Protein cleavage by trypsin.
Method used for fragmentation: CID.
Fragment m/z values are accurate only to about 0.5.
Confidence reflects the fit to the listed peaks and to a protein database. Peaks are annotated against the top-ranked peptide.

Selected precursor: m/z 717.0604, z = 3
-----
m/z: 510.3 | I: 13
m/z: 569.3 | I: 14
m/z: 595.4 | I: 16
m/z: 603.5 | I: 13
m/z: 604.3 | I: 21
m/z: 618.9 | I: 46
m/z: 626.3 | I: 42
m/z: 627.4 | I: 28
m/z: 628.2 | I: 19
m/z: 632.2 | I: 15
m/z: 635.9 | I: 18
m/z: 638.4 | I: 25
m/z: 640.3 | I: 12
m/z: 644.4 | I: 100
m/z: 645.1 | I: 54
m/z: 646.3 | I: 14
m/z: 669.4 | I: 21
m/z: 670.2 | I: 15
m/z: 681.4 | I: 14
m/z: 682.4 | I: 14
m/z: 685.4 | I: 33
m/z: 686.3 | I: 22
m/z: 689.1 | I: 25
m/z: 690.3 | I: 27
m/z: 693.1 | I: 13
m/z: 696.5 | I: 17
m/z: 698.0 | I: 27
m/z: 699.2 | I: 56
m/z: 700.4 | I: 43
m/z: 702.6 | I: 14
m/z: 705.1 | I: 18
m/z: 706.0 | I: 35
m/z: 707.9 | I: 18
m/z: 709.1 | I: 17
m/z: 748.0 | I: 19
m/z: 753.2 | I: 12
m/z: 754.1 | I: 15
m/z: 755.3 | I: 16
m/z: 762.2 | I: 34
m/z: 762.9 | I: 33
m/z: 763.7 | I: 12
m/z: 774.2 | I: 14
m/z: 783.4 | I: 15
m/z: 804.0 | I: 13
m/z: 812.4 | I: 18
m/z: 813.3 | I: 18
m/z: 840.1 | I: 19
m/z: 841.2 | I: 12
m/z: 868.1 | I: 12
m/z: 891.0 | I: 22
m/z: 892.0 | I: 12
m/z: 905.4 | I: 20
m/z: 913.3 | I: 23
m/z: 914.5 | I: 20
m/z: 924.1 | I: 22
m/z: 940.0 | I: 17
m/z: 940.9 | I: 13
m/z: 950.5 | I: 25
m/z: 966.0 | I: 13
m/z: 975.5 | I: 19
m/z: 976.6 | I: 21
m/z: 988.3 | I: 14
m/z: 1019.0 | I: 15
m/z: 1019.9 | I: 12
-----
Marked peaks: y18^3 at 644.4, b12^2 at 618.9, y5 at 626.3, b15^2 at 762.2, b14^2 or y13-18^2 at 698.0, b18^2 at 924.1, b13^2 or y12-18^2 at 669.4, y7 at 812.4, y6 or y14^2 at 755.3, b11^2 at 569.3, b6 at 640.3
Peptide matches:
1) FAPPKVPGIDDVTGEPLIQR 90%
Modifications: none; Chemical formula: C98H157N25O29; Mass error: +0.7 ppm; Matched intensity: 25%; Bonds covered: 7 of 19; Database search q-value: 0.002; Neutral mass: 2148.159 Da; Residues the ladder does not order: F1-A2, P3-V6, P7-D11, G14-E15, P16-I18, Q19-R20